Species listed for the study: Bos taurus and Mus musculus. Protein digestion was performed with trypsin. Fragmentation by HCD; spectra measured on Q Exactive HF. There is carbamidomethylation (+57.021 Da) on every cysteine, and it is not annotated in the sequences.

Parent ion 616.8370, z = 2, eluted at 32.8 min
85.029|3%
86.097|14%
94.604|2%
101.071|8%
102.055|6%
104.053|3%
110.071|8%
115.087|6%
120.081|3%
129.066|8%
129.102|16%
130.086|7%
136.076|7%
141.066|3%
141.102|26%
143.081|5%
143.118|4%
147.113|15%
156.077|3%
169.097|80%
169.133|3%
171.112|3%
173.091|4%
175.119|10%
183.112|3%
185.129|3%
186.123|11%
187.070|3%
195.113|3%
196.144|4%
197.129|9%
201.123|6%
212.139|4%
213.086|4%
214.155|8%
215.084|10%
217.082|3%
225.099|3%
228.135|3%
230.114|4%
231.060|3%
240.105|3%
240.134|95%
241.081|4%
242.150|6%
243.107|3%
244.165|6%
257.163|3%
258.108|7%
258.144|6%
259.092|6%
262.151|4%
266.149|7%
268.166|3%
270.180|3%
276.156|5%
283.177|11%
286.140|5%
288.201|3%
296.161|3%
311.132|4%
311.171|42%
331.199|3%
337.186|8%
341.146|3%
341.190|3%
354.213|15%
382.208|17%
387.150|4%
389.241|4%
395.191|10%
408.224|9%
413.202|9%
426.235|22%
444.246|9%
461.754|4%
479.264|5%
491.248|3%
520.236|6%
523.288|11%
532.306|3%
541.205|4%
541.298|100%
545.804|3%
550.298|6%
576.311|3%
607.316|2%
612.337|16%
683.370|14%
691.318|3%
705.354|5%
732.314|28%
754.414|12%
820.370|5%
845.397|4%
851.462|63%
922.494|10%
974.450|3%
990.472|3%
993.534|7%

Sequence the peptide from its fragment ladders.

The precursor at m/z 616.8370 with charge 2+ has a neutral mass of 1231.659 Da.

y-ion series, C-terminus onward, starting at 19.018 (water plus a proton):
y1 147.113: +128.095 = K
y2 276.156: +129.043 = E
y4 444.246: +168.090 = possibly A + P (order not shown)
y5 541.298: +97.052 = P
y6 612.337: +71.039 = A
y7 683.370: +71.033 = A
y8 754.414: +71.044 = A
y9 851.462: +97.048 = P
y10 922.494: +71.032 = A
y11 993.534: +71.040 = A
Step from the last y ion to MH+: 239.13 = an unresolved gap

b ladder (N-terminus first), start = proton (1.007):
b2 143.081: +142.074 = tentatively A + A
b3 240.134: +97.053 = P
b4 311.171: +71.037 = A
b5 382.208: +71.037 = A
b6 479.264: +97.056 = P
b7 550.298: +71.034 = A

These singly charged ions give only part of the sequence: (142.074 Da)PAAPAAAP(168.090 Da)EK.

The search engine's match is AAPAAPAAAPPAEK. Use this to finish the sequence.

The gap of 142.074 is AA, calculated 142.074.
The gap of 168.090 is PA, calculated 168.090.
Calculated mass 1231.656 Da; observed 1231.659 Da.

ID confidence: 99%
Assigned peaks:
* 102.055 = immonium E
* 115.087 = a_2
* 129.102 = y_1-H2O
* 130.086 = y_1-NH3
* 141.102 = internal AP-CO
* 143.081 = b_2
* 147.113 = y_1
* 169.097 = internal AP
* 195.113 = internal PP
* 212.139 = a_3
* 240.134 = b_3
* 258.144 = y_2-H2O
* 266.149 = internal APP
* 276.156 = y_2
* 283.177 = a_4
* 311.171 = b_4
* 337.186 = internal PAAP
* 354.213 = a_5
* 382.208 = b_5
* 395.191 = internal PPAE
* 408.224 = internal PAAPA
* 426.235 = y_9++
* 444.246 = y_4
* 461.754 = y_10++
* 479.264 = b_6
* 523.288 = y_5-H2O
* 541.298 = y_5
* 545.804 = y_12++
* 550.298 = b_7
* 612.337 = y_6
* 683.370 = y_7
* 754.414 = y_8
* 851.462 = y_9
* 922.494 = y_10
* 993.534 = y_11